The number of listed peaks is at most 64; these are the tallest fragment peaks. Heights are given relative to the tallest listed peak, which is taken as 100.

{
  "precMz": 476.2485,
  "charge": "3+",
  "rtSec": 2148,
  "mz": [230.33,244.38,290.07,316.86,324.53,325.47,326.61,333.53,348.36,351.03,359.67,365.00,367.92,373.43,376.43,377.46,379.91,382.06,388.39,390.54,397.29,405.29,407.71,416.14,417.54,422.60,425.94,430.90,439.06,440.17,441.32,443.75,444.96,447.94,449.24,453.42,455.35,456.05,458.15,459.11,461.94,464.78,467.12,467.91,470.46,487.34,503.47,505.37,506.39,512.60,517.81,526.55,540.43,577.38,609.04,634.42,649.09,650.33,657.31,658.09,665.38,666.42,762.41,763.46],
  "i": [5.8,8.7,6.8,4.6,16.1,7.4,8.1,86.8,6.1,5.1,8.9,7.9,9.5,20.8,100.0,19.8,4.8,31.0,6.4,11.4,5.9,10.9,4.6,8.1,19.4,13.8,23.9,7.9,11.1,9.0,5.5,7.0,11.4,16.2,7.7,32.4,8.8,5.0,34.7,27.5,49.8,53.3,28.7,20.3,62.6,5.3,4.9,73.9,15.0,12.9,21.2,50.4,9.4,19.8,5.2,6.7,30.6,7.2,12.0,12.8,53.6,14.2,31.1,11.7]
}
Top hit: IPHTQGQC[+57.0215]EK[+229.1629]
Confidence in the match: 99%
PTMs: carbamidomethylation on C8 and a TMT 6/10/11-plex tag on K10; Mass error: -0.0 ppm; Matched intensity: 49%; Neutral mass: 1425.724 Da; Order taken from the database: none
Annotated peaks:
  348.36 b3
  376.43 y1
  377.46 y1 M+1
  382.06 b7²⁺
  397.29 y4²⁺
  425.94 y5²⁺
  449.24 b4
  461.94 b8²⁺
  470.46 precursor-H2O³⁺
  487.34 y2-H2O
  505.37 y2
  506.39 y2 M+1
  526.55 b9²⁺
  540.43 y7²⁺
  577.38 b5
  609.04 y8²⁺
  634.42 b6
  657.31 y9²⁺
  665.38 y3
  666.42 y3 M+1
  762.41 b7
  763.46 b7 M+1

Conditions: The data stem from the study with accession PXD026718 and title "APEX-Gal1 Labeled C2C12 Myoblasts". The sample under study is from Mus musculus. Experimental condition: strain: C2C12; material: myoblast cells; treatment: APEX-galectin-1 proximity labeling; extract: streptavidin enrichment of biotinylated proteins. Digest: trypsin. Fragmentation was carried out by CID, with Orbitrap Fusion as the instrument. Low-resolution MS/MS; allow 0.5 m/z on fragment masses.